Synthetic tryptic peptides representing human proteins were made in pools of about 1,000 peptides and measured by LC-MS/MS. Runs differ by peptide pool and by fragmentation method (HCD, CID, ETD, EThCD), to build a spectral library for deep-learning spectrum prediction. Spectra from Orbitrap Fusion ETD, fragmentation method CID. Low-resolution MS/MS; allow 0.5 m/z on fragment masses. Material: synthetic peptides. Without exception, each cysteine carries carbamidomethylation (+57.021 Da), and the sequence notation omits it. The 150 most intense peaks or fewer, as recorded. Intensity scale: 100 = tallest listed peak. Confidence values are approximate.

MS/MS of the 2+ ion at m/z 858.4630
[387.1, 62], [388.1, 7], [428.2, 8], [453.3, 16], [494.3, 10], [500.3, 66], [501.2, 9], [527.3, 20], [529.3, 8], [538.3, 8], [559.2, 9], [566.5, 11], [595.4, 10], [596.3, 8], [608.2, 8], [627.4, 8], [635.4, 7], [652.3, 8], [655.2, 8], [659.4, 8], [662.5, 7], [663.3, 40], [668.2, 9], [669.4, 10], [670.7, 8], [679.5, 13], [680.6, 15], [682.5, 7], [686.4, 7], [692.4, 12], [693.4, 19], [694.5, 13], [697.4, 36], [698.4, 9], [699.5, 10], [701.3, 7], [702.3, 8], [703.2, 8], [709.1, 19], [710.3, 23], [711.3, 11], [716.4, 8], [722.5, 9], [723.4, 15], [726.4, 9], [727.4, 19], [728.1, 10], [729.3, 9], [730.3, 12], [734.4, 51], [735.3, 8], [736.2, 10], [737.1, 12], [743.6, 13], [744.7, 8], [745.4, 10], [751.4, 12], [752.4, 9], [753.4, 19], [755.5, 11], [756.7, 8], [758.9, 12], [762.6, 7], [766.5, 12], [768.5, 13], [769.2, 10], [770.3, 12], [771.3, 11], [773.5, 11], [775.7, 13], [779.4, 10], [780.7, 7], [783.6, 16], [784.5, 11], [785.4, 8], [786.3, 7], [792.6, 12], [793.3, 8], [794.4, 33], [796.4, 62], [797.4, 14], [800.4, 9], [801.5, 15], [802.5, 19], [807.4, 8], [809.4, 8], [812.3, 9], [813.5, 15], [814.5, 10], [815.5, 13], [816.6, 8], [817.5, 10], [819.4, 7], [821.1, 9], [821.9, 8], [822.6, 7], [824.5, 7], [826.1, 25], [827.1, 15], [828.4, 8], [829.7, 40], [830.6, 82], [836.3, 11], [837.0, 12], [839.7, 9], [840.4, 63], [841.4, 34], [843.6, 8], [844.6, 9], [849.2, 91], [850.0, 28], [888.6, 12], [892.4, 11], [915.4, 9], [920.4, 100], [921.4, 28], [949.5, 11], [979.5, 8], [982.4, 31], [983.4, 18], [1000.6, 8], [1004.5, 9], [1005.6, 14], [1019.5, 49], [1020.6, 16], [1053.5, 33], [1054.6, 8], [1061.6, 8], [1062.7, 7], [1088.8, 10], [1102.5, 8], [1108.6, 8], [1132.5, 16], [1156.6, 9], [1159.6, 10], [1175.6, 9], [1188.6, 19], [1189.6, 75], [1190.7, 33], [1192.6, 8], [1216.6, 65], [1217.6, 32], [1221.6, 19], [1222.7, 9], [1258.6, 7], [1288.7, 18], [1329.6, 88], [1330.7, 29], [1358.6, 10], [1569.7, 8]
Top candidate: VAEQVGLVWAYLPDR
Confidence in the match: 99%
Share of listed intensity explained: 45%
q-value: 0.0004
What each peak is:
y3	387.1
y3+i	388.1
b4	428.2
y4	500.3
y4+i	501.2
b5	527.3
y10^2	595.4
y5	663.3
b7	697.4
b7+i	698.4
y12^2	709.1
y6-H2O	716.4
y6	734.4
y6+i	735.3
y13^2	773.5
b8-NH3	779.4
b8	796.4
b8+i	797.4
p-H2O^2	849.2
y7	920.4
y7+i	921.4
b9	982.4
b9+i	983.4
y8	1019.5
y8+i	1020.6
b10	1053.5
b10+i	1054.6
y9	1132.5
y10	1189.6
y10+i	1190.7
b11	1216.6
b11+i	1217.6
y11	1288.7
b12	1329.6
b12+i	1330.7